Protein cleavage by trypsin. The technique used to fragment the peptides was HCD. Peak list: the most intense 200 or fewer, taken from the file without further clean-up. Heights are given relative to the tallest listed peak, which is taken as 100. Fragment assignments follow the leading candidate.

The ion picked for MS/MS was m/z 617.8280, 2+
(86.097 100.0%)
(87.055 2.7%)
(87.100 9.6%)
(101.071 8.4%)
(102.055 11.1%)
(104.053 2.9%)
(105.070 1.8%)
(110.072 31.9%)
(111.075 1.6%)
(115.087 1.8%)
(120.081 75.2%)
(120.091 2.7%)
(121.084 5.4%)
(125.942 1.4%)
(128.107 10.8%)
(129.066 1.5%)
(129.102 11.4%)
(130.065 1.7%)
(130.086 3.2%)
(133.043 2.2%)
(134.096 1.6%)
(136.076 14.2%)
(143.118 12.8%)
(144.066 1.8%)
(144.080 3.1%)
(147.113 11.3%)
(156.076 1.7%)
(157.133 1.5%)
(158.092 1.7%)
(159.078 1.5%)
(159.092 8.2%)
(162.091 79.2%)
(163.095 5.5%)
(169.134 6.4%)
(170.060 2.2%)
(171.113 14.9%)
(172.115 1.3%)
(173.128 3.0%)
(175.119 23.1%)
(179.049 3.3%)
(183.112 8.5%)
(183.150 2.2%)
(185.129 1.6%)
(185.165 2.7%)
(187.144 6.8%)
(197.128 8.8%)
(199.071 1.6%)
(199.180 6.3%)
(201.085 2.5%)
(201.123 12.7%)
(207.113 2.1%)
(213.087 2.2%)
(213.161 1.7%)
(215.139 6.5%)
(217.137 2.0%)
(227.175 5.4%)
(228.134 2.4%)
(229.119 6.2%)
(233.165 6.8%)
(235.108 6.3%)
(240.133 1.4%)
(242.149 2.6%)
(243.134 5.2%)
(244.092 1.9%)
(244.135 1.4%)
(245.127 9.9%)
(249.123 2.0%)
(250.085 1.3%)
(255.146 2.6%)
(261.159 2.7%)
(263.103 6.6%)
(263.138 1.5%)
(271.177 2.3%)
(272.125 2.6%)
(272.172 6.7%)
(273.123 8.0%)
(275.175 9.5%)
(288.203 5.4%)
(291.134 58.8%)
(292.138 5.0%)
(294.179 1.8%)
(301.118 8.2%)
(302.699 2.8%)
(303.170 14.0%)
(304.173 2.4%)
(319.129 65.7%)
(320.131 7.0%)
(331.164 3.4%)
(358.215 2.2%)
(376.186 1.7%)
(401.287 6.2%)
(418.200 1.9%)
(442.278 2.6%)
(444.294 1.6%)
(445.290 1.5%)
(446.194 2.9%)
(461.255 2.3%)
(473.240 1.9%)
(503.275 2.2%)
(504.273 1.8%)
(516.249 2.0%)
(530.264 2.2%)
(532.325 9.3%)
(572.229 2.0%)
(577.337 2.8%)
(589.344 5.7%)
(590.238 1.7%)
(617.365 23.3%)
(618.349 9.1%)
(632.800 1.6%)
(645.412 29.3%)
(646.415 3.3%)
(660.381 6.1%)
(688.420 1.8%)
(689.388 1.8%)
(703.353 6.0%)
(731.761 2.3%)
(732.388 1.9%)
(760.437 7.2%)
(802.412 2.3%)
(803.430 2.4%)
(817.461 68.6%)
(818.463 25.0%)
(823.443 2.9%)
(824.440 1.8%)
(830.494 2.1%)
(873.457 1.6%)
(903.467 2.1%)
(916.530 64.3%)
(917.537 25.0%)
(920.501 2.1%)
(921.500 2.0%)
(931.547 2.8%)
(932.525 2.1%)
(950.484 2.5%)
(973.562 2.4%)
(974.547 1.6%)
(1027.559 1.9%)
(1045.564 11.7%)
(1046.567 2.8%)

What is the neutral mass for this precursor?
Taking the proton mass 1.00728 off the m/z and then multiplying by 2 gives 1233.641 Da.

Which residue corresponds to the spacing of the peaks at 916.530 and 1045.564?
It works out to 129.034, which fits glutamate (E) (residue mass 129.043).

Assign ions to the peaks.
y1 +R 175.119
y2 +I 288.203
y3 +L 401.287
y4 +M 532.325
y5 +I 645.412
y6 +D 760.437
y7 +G 817.461
y8 +V 916.530
y9 +E 1045.564
b2 +(ac)-FE 319.129
b3 +V 418.200
y1-17 158.092
y2-17 271.177
y9-18 1027.559
b2-18 301.118
b5-18 572.229
a1 162.091
a2 291.134
int(LI-28) 199.180
int(EV-28) 201.123
int(LI) 227.175
int(EV) 229.119
int(VGD) 272.125
int(IML) 358.215
int(DIML) 473.240
imm(L/I) 86.097
imm(E) 102.055
imm(M) 104.053
imm(F) 120.081
imm(L/I) M+1 87.100
imm(F) M+1 121.084
a1 M+1 163.095
a2 M+1 292.138
b2 M+1 320.131
y5 M+1 646.415
y7 M+1 818.463
y8 M+1 917.537
y9 M+1 1046.567

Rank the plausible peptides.
(ac)-FEVGDIMLIR
How sure: 0.99

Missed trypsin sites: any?
Zero missed sites.

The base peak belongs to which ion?
Peak m/z 86.097 -> imm(L/I): the immonium ion of leucine or isoleucine.

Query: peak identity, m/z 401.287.
m/z 401.287 is y3: the last 3 residues (LIR), charge 1+.